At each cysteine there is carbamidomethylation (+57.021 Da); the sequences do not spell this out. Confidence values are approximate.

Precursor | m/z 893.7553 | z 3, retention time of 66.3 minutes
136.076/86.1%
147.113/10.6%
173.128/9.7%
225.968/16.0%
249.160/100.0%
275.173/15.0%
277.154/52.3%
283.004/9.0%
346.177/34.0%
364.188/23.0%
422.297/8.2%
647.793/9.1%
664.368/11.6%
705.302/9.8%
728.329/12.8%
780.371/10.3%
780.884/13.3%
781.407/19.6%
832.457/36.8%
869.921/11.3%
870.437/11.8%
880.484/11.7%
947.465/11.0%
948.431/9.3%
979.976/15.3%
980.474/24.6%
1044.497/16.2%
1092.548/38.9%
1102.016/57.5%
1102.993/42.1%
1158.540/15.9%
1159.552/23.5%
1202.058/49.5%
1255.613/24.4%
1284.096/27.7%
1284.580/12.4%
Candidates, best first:
  IYSLN(deam)EGYAQHFYPDVTEYLQK 0.98
Mods: deamidation on N5 | Formula: C125H175N27O39 | Calculated mass: 2678.2540 Da | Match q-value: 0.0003 | Residues the ladder does not order: I1-Y2, G7-Y8, A9-F12, P14-D15, T17-L20
Assignments:
136.076/86.1% imm. Y
147.113/10.6% y1
173.128/9.7% unassigned
225.968/16.0% unassigned
249.160/100.0% a2
275.173/15.0% y2
277.154/52.3% b2
283.004/9.0% unassigned
346.177/34.0% b3-H2O
364.188/23.0% b3
422.297/8.2% unassigned
647.793/9.1% unassigned
664.368/11.6% unassigned
705.302/9.8% unassigned
728.329/12.8% unassigned
780.371/10.3% unassigned
780.884/13.3% unassigned
781.407/19.6% y6
832.457/36.8% unassigned
869.921/11.3% y14 2+
870.437/11.8% unassigned
880.484/11.7% y7
947.465/11.0% unassigned
948.431/9.3% unassigned
979.976/15.3% y16 2+
980.474/24.6% y16 2+ isotope
1044.497/16.2% y17 2+
1092.548/38.9% y9
1102.016/57.5% y18 2+
1102.993/42.1% unassigned
1158.540/15.9% y19 2+
1159.552/23.5% unassigned
1202.058/49.5% y20 2+
1255.613/24.4% y10
1284.096/27.7% unassigned
1284.580/12.4% unassigned

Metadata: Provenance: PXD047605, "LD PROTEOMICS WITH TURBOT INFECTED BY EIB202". Sample organism: Scophthalmus maximus. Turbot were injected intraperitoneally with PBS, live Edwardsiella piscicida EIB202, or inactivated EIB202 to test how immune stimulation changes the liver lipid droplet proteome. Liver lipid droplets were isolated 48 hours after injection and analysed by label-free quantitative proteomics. Recorded for this sample: material: liver lipid droplets; time: 48 hours post-injection; treatment: PBS injection (control). Protease: trypsin. Run on Q Exactive HF, fragmented with HCD.